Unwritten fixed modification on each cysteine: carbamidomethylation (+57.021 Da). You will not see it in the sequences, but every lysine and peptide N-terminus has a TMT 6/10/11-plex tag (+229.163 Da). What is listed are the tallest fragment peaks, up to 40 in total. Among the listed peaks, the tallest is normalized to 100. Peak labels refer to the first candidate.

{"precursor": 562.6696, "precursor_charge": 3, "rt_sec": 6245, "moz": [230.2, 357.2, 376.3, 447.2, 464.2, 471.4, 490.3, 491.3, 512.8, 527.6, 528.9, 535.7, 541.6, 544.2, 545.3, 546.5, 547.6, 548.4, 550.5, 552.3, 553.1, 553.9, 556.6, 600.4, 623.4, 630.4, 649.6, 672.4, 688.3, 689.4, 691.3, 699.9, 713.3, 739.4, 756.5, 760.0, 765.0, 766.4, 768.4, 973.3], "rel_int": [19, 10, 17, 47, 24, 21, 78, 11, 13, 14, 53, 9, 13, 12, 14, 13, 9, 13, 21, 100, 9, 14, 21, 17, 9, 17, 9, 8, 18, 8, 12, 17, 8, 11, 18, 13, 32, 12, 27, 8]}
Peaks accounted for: [(630.4, "y5"), (973.3, "y8 +PMD"), (672.4, "y11++ +ITR"), (713.3, "b4"), (357.2, "b4++"), (471.4, "b6++ +PM"), (528.9, "b7++ +D"), (649.6, "b9++ +LQ"), (699.9, "b10++ +T"), (756.5, "b11++ +L")]
Candidate sequences:
#1 IITRPMDLQTLR	0.99
PTMs: only the fixed ones; Chemical formula: C71[13C]4H133N20[15N]O20S; Monoisotopic mass: 1684.9861 Da; Error: +0.5 ppm; Observed mass: 1684.987 Da; Residues whose order the peaks leave open: I2-R4, P5-M6, L8-Q9

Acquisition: Source organism: Homo sapiens. Sample details: run type: fraction series; material: hiPSC-derived pancreatic endocrine cells and adult pancreatic islets (mixed in TMT pool); extract: basic pH reversed-phase peptide fraction. Protease for the digest: trypsin. Acquisition details: instrument Orbitrap Fusion, fragmentation CID. Expect fragment mass errors of up to 0.5 m/z.